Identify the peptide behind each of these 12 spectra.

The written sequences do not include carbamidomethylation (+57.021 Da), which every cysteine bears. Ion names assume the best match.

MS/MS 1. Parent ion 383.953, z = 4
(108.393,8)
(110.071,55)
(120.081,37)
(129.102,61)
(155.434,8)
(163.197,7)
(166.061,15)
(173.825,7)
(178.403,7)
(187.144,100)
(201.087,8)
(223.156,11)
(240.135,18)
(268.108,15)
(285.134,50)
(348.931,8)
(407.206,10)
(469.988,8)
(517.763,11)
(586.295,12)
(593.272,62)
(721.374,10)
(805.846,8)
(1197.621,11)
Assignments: 407.206 -> y3, 593.272 -> y5, 721.374 -> y6, 517.763 -> y9(2+), 586.295 -> y10(2+), 187.144 -> a2, 201.087 -> AE internal, 285.134 -> FH internal, 110.071 -> imm(H), 120.081 -> imm(F)
Interpretation: TIFHIAEKGETMR
P(correct): 0.90
Other candidates: none found
Theoretical neutral mass: 1531.7817 Da
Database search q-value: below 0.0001
Protein match: AAA family ATPase, CDC48 subfamily protein (cdc48-6, A0A060HU21)
Position in protein: 157-169
Order not shown by the fragments: T1-F3, I5-E7, G9-E10, T11-R13

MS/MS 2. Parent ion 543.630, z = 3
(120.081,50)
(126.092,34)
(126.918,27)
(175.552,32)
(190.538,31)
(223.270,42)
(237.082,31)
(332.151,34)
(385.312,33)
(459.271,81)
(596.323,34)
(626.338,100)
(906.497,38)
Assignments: 459.271 -> y4, 596.323 -> y5, 906.497 -> y8, 626.338 -> b5, 120.081 -> b2-17(2+)
Interpretation: VRPSWPPNVHANVR
P(correct): 0.90
Other candidates: none found
Theoretical neutral mass: 1627.8695 Da
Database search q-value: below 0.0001
Protein match: Carbonate dehydratase (NVIE_017960, A0A060HSC1)
Position in protein: 42-55
Order not shown by the fragments: V1-W5, P7-V9, A11-R14

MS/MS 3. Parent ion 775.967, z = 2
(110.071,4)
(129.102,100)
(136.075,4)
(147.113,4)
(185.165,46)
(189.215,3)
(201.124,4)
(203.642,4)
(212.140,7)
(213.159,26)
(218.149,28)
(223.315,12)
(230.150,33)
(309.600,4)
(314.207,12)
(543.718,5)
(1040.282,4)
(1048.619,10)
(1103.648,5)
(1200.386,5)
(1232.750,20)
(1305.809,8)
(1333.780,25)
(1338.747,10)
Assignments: 218.149 -> y2, 213.159 -> b2, 314.207 -> b3, 1048.619 -> b10, 1333.780 -> b13, 201.124 -> y2-17, 185.165 -> a2, 212.140 -> TK-18 internal, 230.150 -> TK internal
Interpretation: VITLAPRPAEIATKA
P(correct): 0.90
Other candidates: none found
Theoretical neutral mass: 1549.9192 Da
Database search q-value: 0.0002
Protein match: tRNA (guanine(46)-N(7))-methyltransferase (NVIE_015460, A0A060HKM2)
Position in protein: 764-778
Order not shown by the fragments: V1-I2, L4-E10, I11-T13, K14-A15

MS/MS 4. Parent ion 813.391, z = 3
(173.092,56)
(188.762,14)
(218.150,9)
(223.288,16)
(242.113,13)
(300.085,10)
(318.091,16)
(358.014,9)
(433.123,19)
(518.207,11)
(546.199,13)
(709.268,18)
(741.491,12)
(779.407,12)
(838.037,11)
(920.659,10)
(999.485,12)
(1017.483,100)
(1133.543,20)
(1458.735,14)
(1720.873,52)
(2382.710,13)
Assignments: 218.150 -> y2, 1017.483 -> y9, 1458.735 -> y13, 779.407 -> y14(2+), 1720.873 -> y15, 1133.543 -> y20(2+), 173.092 -> b2, 999.485 -> y9-18, 242.113 -> b3-18, 300.085 -> SDD-18 internal, 318.091 -> SDD internal
Interpretation: ATSDDDIYVLEAKPQDDSKEAK
P(correct): 0.90
Other candidates: none found
Theoretical neutral mass: 2437.1496 Da
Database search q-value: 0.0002
Protein match: 2,3-bisphosphoglycerate-independent phosphoglycerate mutase (apgM, A0A060HI05)
Position in protein: 191-212
Order not shown by the fragments: A1-T2, S3-I7, L10-K13, P14-E20, A21-K22

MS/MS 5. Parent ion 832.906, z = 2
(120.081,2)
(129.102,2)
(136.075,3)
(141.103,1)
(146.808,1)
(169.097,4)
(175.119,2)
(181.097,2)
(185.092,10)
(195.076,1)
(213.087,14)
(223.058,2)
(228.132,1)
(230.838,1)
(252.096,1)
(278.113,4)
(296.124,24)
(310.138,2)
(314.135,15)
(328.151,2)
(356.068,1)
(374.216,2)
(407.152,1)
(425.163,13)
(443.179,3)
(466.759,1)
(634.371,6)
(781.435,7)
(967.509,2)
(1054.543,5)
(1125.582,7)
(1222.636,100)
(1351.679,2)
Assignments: 175.119 -> y1, 374.216 -> y3, 634.371 -> y5, 781.435 -> y6, 967.509 -> y7, 1054.543 -> y8, 1125.582 -> y9, 1222.636 -> y10, 1351.679 -> y11, 213.087 -> b2, 314.135 -> b3, 443.179 -> b4, 195.076 -> b2-18, 296.124 -> b3-18, 425.163 -> b4-18, 185.092 -> a2, 141.103 -> PA-28 internal, 169.097 -> PA internal, 310.138 -> PTE-18 internal, 328.151 -> PTE internal, 120.081 -> imm(F)
Interpretation: DPTEPASWFFIQAR
P(correct): 0.99
Other candidates: none found
Theoretical neutral mass: 1663.7995 Da
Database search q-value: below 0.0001
Protein match: Zinc-ribbon domain-containing protein (NVIE_018880, A0A060HRI8)
Position in protein: 37-50
Order not shown by the fragments: D1-P2, F10-I11, Q12-A13

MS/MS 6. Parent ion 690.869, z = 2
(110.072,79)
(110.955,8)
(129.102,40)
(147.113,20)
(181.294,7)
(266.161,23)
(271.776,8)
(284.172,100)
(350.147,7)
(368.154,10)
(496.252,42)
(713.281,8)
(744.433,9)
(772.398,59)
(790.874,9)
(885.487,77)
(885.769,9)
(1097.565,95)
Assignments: 147.113 -> y1, 284.172 -> y2, 496.252 -> y4, 772.398 -> b6, 885.487 -> b7, 1097.565 -> b9, 129.102 -> y1-18, 266.161 -> y2-18, 350.147 -> PDH internal, 110.072 -> imm(H)
Interpretation: RMEILEIPDHK
P(correct): 0.90
Other candidates: none found
Theoretical neutral mass: 1379.7231 Da
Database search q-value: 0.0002
Protein match: CTP synthase (pyrG, A0A060HNG8)
Position in protein: 500-510
Order not shown by the fragments: R1-E6, P8-D9

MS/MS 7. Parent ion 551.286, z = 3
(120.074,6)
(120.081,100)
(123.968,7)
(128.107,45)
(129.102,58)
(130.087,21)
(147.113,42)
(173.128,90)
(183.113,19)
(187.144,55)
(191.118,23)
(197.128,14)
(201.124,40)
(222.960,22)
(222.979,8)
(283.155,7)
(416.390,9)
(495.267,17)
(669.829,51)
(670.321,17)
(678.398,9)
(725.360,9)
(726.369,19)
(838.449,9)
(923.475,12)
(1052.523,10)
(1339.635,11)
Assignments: 147.113 -> y1, 678.398 -> y5, 923.475 -> y7, 1052.523 -> y8, 669.829 -> y11(2+), 726.369 -> y12(2+), 201.124 -> b2, 129.102 -> y1-18, 130.087 -> y1-17, 183.113 -> b2-18, 173.128 -> a2, 120.081 -> imm(F)
Interpretation: VTIGTQEMNDRFLK
P(correct): 0.90
Other candidates: none found
Theoretical neutral mass: 1650.8399 Da
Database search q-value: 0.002
Protein match: Histidinol-phosphate aminotransferase (hisC, A0A060HT08)
Position in protein: 343-356
Order not shown by the fragments: V1-T2, G4-Q6, M8-N9, D10-L13

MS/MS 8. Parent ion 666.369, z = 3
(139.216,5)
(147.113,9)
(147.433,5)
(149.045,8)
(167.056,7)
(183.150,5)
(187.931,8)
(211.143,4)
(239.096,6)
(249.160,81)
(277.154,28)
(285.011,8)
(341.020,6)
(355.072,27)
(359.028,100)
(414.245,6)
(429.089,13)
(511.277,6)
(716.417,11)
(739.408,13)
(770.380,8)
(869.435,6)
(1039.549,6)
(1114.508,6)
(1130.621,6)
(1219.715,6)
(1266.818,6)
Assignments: 147.113 -> y1, 716.417 -> y6, 1130.621 -> y10, 414.245 -> b3, 739.408 -> b6, 1039.549 -> b9, 511.277 -> b9-18(2+)
Interpretation: RKEPLDQTAEILDDIIK
P(correct): 0.90
Other candidates: none found
Theoretical neutral mass: 1996.0841 Da
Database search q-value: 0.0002
Protein match: Glucose/ribitol dehydrogenase family protein (sdr-1, A0A060HH82)
Position in protein: 42-58
Order not shown by the fragments: R1-E3, P4-D6, T8-A9, E10-I11, L12-I16

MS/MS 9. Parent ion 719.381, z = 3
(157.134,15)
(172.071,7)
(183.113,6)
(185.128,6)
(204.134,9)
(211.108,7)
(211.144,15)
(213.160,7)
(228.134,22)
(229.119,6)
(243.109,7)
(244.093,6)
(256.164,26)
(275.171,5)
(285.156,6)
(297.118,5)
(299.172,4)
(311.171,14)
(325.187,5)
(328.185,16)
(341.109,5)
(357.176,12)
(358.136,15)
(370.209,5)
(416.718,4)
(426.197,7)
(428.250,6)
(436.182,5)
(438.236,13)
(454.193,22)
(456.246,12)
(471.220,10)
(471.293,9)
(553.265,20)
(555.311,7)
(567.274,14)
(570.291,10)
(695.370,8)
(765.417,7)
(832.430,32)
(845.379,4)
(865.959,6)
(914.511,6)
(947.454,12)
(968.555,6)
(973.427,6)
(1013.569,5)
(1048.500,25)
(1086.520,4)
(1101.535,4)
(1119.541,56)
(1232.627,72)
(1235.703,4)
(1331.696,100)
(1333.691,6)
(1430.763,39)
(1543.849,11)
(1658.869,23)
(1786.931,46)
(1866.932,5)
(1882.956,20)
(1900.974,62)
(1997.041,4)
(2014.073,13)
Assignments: 275.171 -> y2, 438.236 -> y3, 567.274 -> y4, 695.370 -> y5, 832.430 -> y6, 416.718 -> y6(2+), 947.454 -> y7, 1048.500 -> y8, 1119.541 -> y9, 1232.627 -> y10, 1331.696 -> y11, 1430.763 -> y12, 1543.849 -> y13, 1658.869 -> y14, 1786.931 -> y16, 1900.974 -> y17, 2014.073 -> y18, 256.164 -> b3, 370.209 -> b4, 211.108 -> y3-17(2+), 1101.535 -> y9-18, 1882.956 -> y17-18, 1997.041 -> y18-17, 157.134 -> AL-28 internal, 172.071 -> NG internal, 185.128 -> AL internal, 213.160 -> LV internal, 228.134 -> LN internal, 229.119 -> DL internal, 243.109 -> NGA internal, 244.093 -> GAD internal, 285.156 -> LNG internal, 299.172 -> ALN internal, 328.185 -> DLV internal, 357.176 -> GADL internal, 358.136 -> NGAD internal
Interpretation: AALNGADLVVLATDHKEYQK
P(correct): 0.99
Other candidates: none found
Theoretical neutral mass: 2155.1273 Da
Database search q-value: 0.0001
Protein match: UDP-N-acetyl-D-mannosamine dehydrogenase (NVIE_027330, A0A060HPE7)
Position in protein: 400-419
Order not shown by the fragments: G5-A6, Q19-K20

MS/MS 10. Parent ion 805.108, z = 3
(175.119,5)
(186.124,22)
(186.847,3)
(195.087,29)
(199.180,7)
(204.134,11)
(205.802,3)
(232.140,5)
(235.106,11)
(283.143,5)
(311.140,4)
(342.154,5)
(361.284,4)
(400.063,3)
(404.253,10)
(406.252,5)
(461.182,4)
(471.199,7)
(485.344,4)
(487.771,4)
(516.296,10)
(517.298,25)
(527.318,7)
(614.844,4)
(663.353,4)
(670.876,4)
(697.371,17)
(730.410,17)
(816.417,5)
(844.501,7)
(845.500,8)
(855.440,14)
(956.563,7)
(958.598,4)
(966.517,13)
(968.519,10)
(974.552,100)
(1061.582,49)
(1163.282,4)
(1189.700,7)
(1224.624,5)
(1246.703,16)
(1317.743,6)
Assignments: 175.119 -> y1, 516.296 -> y4, 663.353 -> y5, 974.552 -> y8, 487.771 -> y8(2+), 1061.582 -> y9, 1246.703 -> y11, 1317.743 -> y12, 195.087 -> b2, 342.154 -> b3, 471.199 -> b4, 697.371 -> b6, 855.440 -> b8, 968.519 -> b9, 1224.624 -> b12, 614.844 -> y11-18(2+), 186.124 -> GK internal
Interpretation: HGFELLGTIQAGKSPTIFPMLR
P(correct): 0.99
Other candidates: none found
Theoretical neutral mass: 2412.2988 Da
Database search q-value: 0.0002
Protein match: Acetyltransferase-like protein (NVIE_028850, A0A060HPV0)
Position in protein: 170-191
Order not shown by the fragments: H1-G2, G7-T8, P15-I17, P19-L21

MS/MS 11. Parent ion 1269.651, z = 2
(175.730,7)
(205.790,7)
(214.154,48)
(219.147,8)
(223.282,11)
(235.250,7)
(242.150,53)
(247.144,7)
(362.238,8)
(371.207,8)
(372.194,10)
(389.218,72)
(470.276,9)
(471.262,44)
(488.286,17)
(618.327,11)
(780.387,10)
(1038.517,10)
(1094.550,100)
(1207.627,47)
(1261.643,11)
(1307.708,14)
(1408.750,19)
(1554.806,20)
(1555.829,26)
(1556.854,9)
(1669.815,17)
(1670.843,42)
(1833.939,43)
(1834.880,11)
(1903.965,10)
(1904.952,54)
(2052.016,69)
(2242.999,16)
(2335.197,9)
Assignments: 362.238 -> y3, 780.387 -> y7, 1094.550 -> y11, 1207.627 -> y12, 1554.806 -> y15, 1669.815 -> y16, 1903.965 -> y18, 242.150 -> b2, 389.218 -> b3, 488.286 -> b4, 371.207 -> b3-18, 372.194 -> b3-17, 470.276 -> b4-18, 471.262 -> b4-17, 618.327 -> b5-17, 214.154 -> a2, 219.147 -> FV-28 internal, 247.144 -> FV internal
Interpretation: QIFVFAYDFTVLGGSLGEMTSKK
P(correct): 0.90
Other candidates: none found
Theoretical neutral mass: 2537.2876 Da
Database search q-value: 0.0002
Protein match: Acetyl-CoA/ propionyl-CoA carboxylase, carboxyltransferase subunit (accB, A0A060HG54)
Position in protein: 84-106
Order not shown by the fragments: Q1-I2, A6-Y7, F9-V11, G13-L16, G17-T20, S21-K23

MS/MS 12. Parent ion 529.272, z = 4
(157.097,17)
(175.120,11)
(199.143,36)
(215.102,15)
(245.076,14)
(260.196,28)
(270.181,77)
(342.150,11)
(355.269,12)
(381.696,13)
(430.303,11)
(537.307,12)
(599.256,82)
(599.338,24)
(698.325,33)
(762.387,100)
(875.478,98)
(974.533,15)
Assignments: 175.120 -> y1, 762.387 -> y6, 381.696 -> y6(2+), 875.478 -> y7, 974.533 -> y8, 537.307 -> y9(2+), 342.150 -> b3, 599.256 -> b5, 698.325 -> b6, 199.143 -> VV internal, 215.102 -> DV internal, 245.076 -> ED internal
Interpretation: FHGQEVEDVVVLYSHTVR
P(correct): 0.90
Other candidates: none found
Theoretical neutral mass: 2113.0593 Da
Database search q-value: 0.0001
Protein match: Uncharacterized protein (NVIE_024610, A0A060HJI5)
Position in protein: 15-32
Order not shown by the fragments: F1-G3, Q4-E5, E7-V9, Y13-V17

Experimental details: Source organism: Nitrososphaera viennensis EN76. The study examines how the soil ammonia-oxidizing archaeon Nitrososphaera viennensis responds to copper limitation induced by the chelator TETA. Transcriptomics compared copper-limited and copper-replete cultures. Proteomics covered only two copper-limited cultures harvested on day 13, with no control proteomes. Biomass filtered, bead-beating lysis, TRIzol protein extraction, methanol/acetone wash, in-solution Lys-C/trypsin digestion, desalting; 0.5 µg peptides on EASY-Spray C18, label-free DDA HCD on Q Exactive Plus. Peptides were generated by digestion with trypsin. What were the spectra measured on? Q Exactive Plus. Fragments with a clear isotope pattern were recalculated as singly charged ions.